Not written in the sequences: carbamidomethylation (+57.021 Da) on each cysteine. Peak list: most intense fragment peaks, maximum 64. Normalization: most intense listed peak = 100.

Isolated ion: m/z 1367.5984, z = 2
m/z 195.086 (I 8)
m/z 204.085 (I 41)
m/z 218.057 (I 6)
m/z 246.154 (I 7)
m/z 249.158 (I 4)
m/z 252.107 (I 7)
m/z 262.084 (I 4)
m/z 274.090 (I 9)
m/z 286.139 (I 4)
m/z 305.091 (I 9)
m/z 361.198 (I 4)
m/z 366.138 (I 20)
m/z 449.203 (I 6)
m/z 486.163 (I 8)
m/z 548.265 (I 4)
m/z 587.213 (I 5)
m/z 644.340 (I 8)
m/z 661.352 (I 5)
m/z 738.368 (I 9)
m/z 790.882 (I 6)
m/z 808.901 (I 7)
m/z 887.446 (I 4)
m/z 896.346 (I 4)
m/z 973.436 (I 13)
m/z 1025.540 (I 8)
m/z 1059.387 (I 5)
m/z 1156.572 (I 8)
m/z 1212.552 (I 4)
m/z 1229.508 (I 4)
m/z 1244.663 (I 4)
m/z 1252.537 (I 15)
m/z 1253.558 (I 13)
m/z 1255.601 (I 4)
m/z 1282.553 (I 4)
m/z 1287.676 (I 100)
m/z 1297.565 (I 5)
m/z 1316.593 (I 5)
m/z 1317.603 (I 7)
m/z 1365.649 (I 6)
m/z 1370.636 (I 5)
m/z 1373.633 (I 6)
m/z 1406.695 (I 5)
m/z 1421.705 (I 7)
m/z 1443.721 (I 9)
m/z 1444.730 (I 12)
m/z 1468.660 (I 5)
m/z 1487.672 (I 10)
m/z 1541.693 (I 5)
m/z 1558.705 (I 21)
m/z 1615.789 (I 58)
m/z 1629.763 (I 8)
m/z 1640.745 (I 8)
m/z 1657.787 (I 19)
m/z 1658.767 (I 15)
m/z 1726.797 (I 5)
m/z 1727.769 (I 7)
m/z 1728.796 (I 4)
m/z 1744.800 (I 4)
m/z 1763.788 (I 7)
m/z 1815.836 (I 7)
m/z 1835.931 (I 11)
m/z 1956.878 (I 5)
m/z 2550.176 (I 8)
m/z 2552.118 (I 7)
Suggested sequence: IYVDAVINHMCGNAVSAGTSSTCGSY (99%)
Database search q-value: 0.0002; Specificity: one end was not made by the enzyme
Matched peaks:
249.158: a2
286.139: int. VDA
305.091: int. CGS
449.203: int. YVDA
486.163: y4
587.213: y5
661.352: b6
1025.540: b9
1059.387: y11-18
1156.572: b10
1229.508: y24^2+
1316.593: b11
1317.603: b11 isotope
1373.633: b12
1487.672: b13
1541.693: b14-17
1558.705: b14
1640.745: b15-17
1657.787: b15
1726.797: b16-18
1727.769: b16-17
1744.800: b16
1815.836: b17
1956.878: b19-17

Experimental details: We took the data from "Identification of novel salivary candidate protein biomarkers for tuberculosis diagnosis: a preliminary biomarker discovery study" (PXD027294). The biological material was derived from Homo sapiens. Saliva from people presenting with symptoms suggestive of tuberculosis was profiled by label-free shotgun proteomics to find candidate diagnostic protein biomarkers. Eleven confirmed TB cases were age-matched with eleven patients with other respiratory diseases, and pooled TB and non-TB samples were also run. Experimental condition: material: saliva. The sample was digested using trypsin. The instrument was Q Exactive, and the fragmentation method was HCD.